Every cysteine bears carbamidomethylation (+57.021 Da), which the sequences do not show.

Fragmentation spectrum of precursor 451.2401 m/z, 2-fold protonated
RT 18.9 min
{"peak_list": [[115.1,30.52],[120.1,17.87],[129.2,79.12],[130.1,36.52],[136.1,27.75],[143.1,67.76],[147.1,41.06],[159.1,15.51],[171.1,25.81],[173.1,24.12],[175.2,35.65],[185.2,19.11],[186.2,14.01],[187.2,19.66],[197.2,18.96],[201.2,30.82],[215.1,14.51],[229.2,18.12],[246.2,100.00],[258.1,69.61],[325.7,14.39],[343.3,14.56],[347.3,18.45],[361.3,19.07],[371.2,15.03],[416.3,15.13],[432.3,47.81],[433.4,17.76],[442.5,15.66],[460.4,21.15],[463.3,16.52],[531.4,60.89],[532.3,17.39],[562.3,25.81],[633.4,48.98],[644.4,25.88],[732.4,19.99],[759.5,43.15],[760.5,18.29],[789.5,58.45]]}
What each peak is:
- 175.2: y1 +R
- 246.2: y2 +A
- 361.3: y3 +D
- 432.3: y4 +A
- 531.4: y5 +V
- 644.4: y6 +L
- 759.5: y7 +D
- 143.1: b2 +AA
- 258.1: b3 +D
- 371.2: b4 +L
- 229.2: y2-NH3
- 115.1: a2
- 343.3: y3-H2O or a4
- 442.5: precursor-H2O 2+
- 433.4: y4 isotope
- 532.3: y5 isotope
- 760.5: y7 isotope
Interpretation: AADLVADAR (confident)
Theoretical neutral mass: 900.4665 Da; Precursor error: -0.9 ppm; Matched intensity: 50%; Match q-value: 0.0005; From protein: V-type proton ATPase subunit G (A0A913X567); Measured neutral mass: 900.466 Da; Order taken from the database: none

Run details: The analysed material came from Exaiptasia diaphana. Conditions of this sample: material: host tissue fraction (symbionts removed). The proteins had been digested by trypsin. Instrument = Orbitrap Fusion Lumos; fragmentation = HCD. Fragment tolerance: 0.5 m/z.